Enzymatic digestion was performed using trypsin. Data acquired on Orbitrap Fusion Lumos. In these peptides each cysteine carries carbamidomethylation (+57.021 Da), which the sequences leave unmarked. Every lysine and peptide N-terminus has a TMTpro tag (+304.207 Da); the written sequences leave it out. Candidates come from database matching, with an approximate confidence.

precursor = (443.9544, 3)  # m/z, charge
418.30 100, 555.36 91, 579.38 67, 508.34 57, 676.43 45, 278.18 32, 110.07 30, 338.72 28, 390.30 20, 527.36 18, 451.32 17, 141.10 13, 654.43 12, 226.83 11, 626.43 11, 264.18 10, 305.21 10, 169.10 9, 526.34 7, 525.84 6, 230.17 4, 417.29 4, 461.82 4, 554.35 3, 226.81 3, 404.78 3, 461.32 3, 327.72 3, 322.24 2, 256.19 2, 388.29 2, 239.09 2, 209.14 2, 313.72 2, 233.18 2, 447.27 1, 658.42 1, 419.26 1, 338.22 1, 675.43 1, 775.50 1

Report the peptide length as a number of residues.
The peptide has 7 residues.

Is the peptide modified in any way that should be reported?
No, none.

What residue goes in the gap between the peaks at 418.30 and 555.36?
A residue mass of 137.06, that of histidine (H), matches the observed gap of 137.06.

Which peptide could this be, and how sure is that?
IHVPAGK
Reliability: very strong

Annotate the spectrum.
110.07: Imm-H
141.10: internal PA-CO
169.10: internal PA
278.18: b2^2
305.21: tag ion
327.72: b3^2
338.72: y4^2
390.30: a1
418.30: b1
451.32: y1
508.34: y2
527.36: a2
555.36: b2
579.38: y3
626.43: a3
654.43: b3
658.42: y4-H2O
676.43: y4
775.50: y5

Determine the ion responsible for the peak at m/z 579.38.
mz=579.38; ion=y3; description=the last 3 residues (AGK), charge 1+

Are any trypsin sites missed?
Zero.

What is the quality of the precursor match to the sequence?
The mass error is -0.9 ppm, as the calculated m/z is 443.9548.